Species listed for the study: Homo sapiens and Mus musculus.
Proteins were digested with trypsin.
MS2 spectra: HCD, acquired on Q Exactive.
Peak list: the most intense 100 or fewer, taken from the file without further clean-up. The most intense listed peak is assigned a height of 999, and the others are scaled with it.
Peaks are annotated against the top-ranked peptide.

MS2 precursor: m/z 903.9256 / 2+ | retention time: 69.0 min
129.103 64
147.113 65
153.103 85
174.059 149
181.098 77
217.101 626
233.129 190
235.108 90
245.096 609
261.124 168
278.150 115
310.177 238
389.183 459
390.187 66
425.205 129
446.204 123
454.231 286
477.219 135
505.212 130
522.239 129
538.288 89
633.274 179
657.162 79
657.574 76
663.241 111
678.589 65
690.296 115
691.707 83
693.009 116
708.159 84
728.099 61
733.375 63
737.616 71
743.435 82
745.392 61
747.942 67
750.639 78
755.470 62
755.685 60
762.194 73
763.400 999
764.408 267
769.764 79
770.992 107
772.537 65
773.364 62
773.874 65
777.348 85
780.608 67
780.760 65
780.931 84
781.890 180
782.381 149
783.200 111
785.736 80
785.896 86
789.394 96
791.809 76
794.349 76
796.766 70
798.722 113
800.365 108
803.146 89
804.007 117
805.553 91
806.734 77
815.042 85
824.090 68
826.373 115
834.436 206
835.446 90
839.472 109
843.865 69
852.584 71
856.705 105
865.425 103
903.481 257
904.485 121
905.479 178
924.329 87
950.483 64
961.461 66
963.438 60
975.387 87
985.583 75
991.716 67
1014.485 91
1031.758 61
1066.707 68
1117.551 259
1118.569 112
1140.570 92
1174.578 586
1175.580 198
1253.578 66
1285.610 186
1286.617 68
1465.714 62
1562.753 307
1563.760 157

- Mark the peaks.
  147.113 y1 +K, 310.177 y2 +Y, 425.205 y3 +D, 538.288 y4 +L, 763.400 y7 +PGA, 834.436 y8 +A, 1117.551 y11 +PDA, 1174.578 y12 +G, 1465.714 y14 +YQ, 1562.753 y15 +P, 174.059 b1 +(ac)-M, 245.096 b2 +A, 505.212 b4 +PY, 633.274 b5 +Q, 690.296 b6 +G, 129.103 y1-H2O, 745.392 y7-H2O, 1285.610 y13-NH3, 773.364 y15-NH3++, 217.101 a2, 477.219 a4, 233.129 internal-PY-CO, 261.124 internal-PY, 389.183 internal-PYQ, 446.204 internal-PYQG, 454.231 internal-PGALD, 390.187 internal-PYQ isotope, 764.408 y7 isotope, 835.446 y8 isotope, 1175.580 y12 isotope, 1286.617 y13-NH3 isotope, 1563.760 y15 isotope

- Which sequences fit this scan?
  (ac)-MAPYQGPDAAPGALDYK
Match probability: 90%

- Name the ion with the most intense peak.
  For m/z 763.400, the assignment is y7: the last 7 residues (PGALDYK), charge 1+.

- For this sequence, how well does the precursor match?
  Error +4.0 ppm vs. calculated m/z 903.9220.

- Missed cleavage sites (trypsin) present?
  There are none.

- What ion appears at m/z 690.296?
  You are looking at b6 at m/z 690.296, which corresponds to the first 6 residues (MAPYQG), charge 1+.